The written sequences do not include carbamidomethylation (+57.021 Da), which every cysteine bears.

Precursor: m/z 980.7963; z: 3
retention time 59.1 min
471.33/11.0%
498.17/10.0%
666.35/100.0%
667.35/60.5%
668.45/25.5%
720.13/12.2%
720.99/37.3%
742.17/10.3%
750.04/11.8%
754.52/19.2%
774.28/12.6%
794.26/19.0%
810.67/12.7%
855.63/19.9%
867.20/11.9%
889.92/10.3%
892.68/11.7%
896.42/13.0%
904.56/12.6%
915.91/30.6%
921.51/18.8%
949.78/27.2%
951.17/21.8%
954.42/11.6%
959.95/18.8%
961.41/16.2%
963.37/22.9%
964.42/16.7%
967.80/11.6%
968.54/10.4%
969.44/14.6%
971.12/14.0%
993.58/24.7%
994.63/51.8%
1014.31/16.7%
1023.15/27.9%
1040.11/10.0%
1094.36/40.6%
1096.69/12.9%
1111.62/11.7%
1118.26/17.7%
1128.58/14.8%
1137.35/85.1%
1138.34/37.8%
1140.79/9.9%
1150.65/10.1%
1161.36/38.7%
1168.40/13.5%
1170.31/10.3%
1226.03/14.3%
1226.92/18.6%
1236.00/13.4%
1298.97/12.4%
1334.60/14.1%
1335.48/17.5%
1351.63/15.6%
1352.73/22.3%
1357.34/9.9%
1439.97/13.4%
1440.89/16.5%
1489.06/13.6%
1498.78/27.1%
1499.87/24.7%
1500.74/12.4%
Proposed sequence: VEFDEEFSGAPVEGAGEEALTPSVPINK with a sodium ion in place of a proton (+21.982 Da) (unlocalised)
Conf.: 0.40
Measured neutral mass: 2939.367 Da
Marked peaks: 471.33 is y4+ | 754.52 is y7+ | 855.63 is y8+ | 968.54 is y9+ | 742.17 is y15++ | 867.20 is y17++ | 915.91 is y18++ | 951.17 is y19++ | 1023.15 is y21++ | 1096.69 is y22++ | 1161.36 is y23++ | 896.42 is b7+ | 1111.62 is b10+ | 1094.36 is b21++ | 1150.65 is y11-H2O+

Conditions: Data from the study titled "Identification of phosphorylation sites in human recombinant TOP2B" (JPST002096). The sample was sourced from Homo sapiens. The study asks how ERK1 and ERK2 regulate TOP2B during immediate early gene transcription. Recombinant deubiquitinated human TOP2B purified from HEK293 cells was phosphorylated in vitro by ERK1 or ERK2 forms, or given kinase storage buffer only, and the TOP2B gel band was analysed to map phosphorylation sites. Conditions of this sample: strain: HEK293 (protein source); material: recombinant deubiquitinated TOP2B protein, gel band; method: nano C18 LC-MS/MS, LTQ-Orbitrap Velos Pro, CID top-10. The digestion used trypsin. Precursors were fragmented using CID. Fragment m/z values are accurate only to about 0.5.